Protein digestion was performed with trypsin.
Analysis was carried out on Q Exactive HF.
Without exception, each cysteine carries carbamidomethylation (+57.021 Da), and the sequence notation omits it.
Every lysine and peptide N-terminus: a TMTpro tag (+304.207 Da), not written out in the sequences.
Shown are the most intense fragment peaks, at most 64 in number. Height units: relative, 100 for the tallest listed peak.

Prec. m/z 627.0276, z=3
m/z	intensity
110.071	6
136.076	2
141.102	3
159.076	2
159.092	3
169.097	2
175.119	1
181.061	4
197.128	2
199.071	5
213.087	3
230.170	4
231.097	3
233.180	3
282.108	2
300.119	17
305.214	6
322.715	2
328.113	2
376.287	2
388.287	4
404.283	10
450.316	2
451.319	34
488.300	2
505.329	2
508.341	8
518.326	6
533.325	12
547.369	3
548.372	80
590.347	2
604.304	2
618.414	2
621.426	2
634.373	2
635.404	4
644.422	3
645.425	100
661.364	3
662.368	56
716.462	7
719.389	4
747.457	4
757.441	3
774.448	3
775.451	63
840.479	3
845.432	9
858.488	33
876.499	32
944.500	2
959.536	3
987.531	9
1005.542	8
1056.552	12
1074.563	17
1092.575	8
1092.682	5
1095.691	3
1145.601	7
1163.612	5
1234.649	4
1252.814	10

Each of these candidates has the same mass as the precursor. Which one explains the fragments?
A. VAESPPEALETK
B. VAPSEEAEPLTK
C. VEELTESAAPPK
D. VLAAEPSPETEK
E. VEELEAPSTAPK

C

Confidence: confident
Peak identities: internal AP-CO = 141.102, internal SA = 159.076, internal AP = 169.097, internal TE-H2O = 213.087, internal TE = 231.097, tag ion = 305.214, a1 = 376.287, b1 = 404.283, y1 = 451.319, a2 = 505.329, b2 = 533.325, y2 = 548.372, a3 = 634.373, y3 = 645.425, b3 = 662.368, y4 = 716.462, a4 = 747.457, b4-H2O = 757.441, b4 = 775.451, b5-H2O = 858.488, b5 = 876.499, b6-H2O = 987.531, b6 = 1005.542, b7-H2O = 1074.563, b7 = 1092.575, b8-H2O = 1145.601, b8 = 1163.612, b9 = 1234.649